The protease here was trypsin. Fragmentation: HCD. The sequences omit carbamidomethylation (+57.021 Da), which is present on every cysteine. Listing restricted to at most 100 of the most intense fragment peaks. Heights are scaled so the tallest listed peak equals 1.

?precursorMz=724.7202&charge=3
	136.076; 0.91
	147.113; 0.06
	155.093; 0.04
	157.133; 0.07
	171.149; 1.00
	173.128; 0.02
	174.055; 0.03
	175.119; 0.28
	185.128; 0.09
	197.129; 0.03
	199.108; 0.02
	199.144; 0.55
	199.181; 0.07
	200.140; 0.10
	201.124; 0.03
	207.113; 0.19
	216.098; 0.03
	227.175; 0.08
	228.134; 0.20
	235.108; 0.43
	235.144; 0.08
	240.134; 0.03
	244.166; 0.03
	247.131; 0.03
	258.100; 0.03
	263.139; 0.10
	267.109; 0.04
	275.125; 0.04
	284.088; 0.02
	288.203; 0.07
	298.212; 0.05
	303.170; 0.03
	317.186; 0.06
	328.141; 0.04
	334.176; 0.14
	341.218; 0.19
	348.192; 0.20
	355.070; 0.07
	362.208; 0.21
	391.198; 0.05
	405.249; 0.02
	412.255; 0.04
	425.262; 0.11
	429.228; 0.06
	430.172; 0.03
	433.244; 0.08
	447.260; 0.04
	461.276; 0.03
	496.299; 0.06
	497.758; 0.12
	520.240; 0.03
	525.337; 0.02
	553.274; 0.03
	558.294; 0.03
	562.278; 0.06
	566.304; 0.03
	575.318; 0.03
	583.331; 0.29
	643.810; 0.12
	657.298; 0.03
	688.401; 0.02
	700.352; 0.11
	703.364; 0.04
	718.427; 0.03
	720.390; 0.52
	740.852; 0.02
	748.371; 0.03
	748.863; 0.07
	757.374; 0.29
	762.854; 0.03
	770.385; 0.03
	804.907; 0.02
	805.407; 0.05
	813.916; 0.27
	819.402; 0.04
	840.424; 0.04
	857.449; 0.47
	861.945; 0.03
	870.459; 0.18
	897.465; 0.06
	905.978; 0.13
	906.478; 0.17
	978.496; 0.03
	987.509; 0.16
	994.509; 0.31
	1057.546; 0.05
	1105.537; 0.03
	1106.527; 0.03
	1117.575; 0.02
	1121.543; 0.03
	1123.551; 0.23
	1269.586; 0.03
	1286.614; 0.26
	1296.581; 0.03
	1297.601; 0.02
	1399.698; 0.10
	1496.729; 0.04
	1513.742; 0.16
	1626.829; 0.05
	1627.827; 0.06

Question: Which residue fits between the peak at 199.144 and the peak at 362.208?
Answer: Gap 163.064: tyrosine (Y), residue mass 163.063.

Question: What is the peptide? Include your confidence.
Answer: VVYALLNLYEHHHSAHLR
Match probability: 0.99

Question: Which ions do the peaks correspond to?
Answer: 171.15 -> a2, 136.08 -> immonium Y, 199.14 -> b2, 720.39 -> y6, 857.45 -> y7, 235.11 -> internal-YA, 994.51 -> y8, 757.37 -> y12 2+, 583.33 -> y5, 175.12 -> y1, 813.92 -> y13 2+, 1286.61 -> y10, 1123.55 -> y9, 362.21 -> b3, 228.13 -> internal-LN, 348.19 -> internal-YAL, 207.11 -> internal-YA-CO, 341.22 -> internal-LLN, 870.46 -> y14 2+, 906.48 -> y15 2+ isotope, 1513.74 -> y12, 987.51 -> y16 2+, 334.18 -> internal-VYA, 905.98 -> y15 2+, 643.81 -> y10 2+, 497.76 -> y8 2+, 700.35 -> y11 2+, 425.26 -> y3, 1399.70 -> y11, 263.14 -> internal-VY, 200.14 -> internal-LN-CO, 185.13 -> internal-AL, 433.24 -> b4, 235.14 -> internal-VY-CO, 227.18 -> internal-LL, 199.18 -> internal-LL-CO, 748.86 -> y12-NH3 2+, 288.20 -> y2, 157.13 -> internal-AL-CO, 429.23 -> y7 2+, 496.30 -> y4, 562.28 -> y9 2+, 897.47 -> y15-NH3 2+, 1627.83 -> y13 isotope, 1626.83 -> y13, 298.21 -> internal-ALL, 805.41 -> y13-NH3 2+, 391.20 -> internal-NLY, 447.26 -> internal-VYAL, 703.36 -> y6-NH3, 840.42 -> y7-NH3, 412.26 -> internal-ALLN, 267.11 -> internal-EH, 275.13 -> internal-HH, 1106.53 -> y9-NH3, 1269.59 -> y10-NH3, 748.37 -> y12-H2O 2+, 430.17 -> internal-YEH, 247.13 -> internal-HH-CO, 461.28 -> internal-YALL, 978.50 -> y16-H2O 2+, 861.95 -> y14-NH3 2+, 553.27 -> y9-H2O 2+, 566.30 -> y5-NH3, 1105.54 -> y9-H2O, 520.24 -> internal-NLYE, 405.25 -> a4, 804.91 -> y13-H2O 2+

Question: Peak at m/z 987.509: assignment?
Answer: It is y16 2+ at m/z 987.509: the last 16 residues (YALLNLYEHHHSAHLR), charge 2+.